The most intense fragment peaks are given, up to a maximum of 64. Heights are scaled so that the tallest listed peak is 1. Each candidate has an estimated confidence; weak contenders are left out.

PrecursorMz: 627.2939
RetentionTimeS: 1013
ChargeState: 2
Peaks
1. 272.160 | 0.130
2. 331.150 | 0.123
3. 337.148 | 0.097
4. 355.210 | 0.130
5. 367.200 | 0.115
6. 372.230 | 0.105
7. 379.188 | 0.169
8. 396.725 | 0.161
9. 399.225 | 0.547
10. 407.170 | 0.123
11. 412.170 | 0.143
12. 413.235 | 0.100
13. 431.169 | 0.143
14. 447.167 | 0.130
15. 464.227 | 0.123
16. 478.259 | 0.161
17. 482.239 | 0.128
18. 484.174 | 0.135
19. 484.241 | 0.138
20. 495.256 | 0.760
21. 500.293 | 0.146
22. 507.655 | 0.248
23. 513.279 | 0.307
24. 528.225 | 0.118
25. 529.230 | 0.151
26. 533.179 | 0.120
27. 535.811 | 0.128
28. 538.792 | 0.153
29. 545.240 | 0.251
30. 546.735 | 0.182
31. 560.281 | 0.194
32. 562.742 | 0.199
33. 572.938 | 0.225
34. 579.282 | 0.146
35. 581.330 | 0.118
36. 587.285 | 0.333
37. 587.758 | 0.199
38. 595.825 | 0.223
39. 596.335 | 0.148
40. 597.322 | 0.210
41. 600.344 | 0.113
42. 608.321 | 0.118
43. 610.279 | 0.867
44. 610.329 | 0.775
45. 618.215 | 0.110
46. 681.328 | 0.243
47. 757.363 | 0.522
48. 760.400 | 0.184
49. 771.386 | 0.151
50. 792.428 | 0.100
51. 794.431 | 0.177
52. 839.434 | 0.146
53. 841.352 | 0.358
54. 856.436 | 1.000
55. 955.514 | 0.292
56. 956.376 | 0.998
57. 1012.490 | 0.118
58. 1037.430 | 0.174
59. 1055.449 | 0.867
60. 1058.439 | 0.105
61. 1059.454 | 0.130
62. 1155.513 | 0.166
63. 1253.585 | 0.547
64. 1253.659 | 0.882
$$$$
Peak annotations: 367.200 -> y3 +GYK | 495.256 -> y5 +GA | 610.279 -> y6 +N[Deamidated] | 681.328 -> y7 +A | 841.352 -> y8 +C[Carbamidomethyl] | 956.376 -> y9 +D | 1055.449 -> y10 +V | 528.225 -> y10 2+ | 413.235 -> b4 | 1037.430 -> y10-H2O | 1253.585 -> prec
Suggested sequence: VVVDC[Carbamidomethyl]AN[Deamidated]GAGYK
Certainty: high, 99%
PTMs: carbamidomethylation on C5 and deamidation on N7
Calculated monoisotopic mass: 1252.5758 Da
Matched intensity: 31%
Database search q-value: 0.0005
From protein: Phosphoglucosamine mutase (glmM, Q57BJ0)

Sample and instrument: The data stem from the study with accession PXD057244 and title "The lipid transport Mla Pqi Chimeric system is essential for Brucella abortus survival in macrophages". Organism(s): Brucella abortus. Recorded for this sample: material: cell lysate; extract: Strep-tag affinity pull-down of MpcA (MagStrep XT beads). Digestion was done with trypsin. The instrument was timsTOF Pro.